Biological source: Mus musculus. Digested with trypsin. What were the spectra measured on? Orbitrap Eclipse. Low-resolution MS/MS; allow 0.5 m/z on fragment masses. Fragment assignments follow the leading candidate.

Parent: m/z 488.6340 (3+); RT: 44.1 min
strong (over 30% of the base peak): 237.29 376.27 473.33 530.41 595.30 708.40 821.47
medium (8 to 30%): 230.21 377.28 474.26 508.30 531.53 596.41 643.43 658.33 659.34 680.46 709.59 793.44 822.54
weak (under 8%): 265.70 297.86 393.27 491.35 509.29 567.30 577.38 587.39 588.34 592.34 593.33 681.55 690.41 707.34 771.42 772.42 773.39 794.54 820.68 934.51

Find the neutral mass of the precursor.
1462.880 Da; that is (m/z − 1.00728) times 3.

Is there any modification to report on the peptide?
Yes, namely a TMT 6/10/11-plex tag on the N-terminus and a TMT 6/10/11-plex tag on K9.

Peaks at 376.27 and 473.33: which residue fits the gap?
The gap comes to 97.06. The residue that fits is proline (P), residue mass 97.05.

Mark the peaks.
237.29 y2++; 265.70 y3++; 376.27 y1; 377.28 y1 13C; 393.27 b1; 473.33 y2; 474.26 y2 13C; 508.30 b2; 509.29 b2 13C; 530.41 y3; 531.53 y3 13C; 567.30 a3; 577.38 b3-H2O; 595.30 b3; 596.41 b3 13C; 643.43 y4; 690.41 b4-H2O; 708.40 b4; 709.59 b4 13C; 793.44 a5; 821.47 b5; 822.54 b5 13C; 934.51 b6

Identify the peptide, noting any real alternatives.
(tmt)-YDSLLLGPK(tmt) [secure, 99%]

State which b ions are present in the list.
b1, b2, b3, b4, b5 and b6.